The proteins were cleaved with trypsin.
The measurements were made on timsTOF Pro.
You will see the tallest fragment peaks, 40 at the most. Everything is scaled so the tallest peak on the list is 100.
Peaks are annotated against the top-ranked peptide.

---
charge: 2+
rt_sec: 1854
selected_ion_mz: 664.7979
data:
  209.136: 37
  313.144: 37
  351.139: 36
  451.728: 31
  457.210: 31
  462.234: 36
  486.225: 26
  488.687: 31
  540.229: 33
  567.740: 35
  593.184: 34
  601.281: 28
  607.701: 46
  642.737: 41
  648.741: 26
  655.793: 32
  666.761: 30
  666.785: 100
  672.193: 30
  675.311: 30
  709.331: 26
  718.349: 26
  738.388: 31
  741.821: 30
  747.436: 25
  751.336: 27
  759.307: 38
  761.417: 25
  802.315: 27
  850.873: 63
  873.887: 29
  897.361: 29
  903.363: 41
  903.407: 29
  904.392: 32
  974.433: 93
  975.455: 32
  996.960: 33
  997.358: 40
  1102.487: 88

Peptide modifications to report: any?
No, there is none to report.

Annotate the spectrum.
y(5) (675.311); y(7) +NN (903.407); y(8) +A (974.433); y(9) +Q (1102.487); b(5) (540.229); b(8) +NNE (897.361); precursor-H2O++ (655.793)

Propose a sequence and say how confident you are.
PEQANNNEWAR
Probability: 99%
Lower-ranked matches: none

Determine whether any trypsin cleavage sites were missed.
No missed cleavages.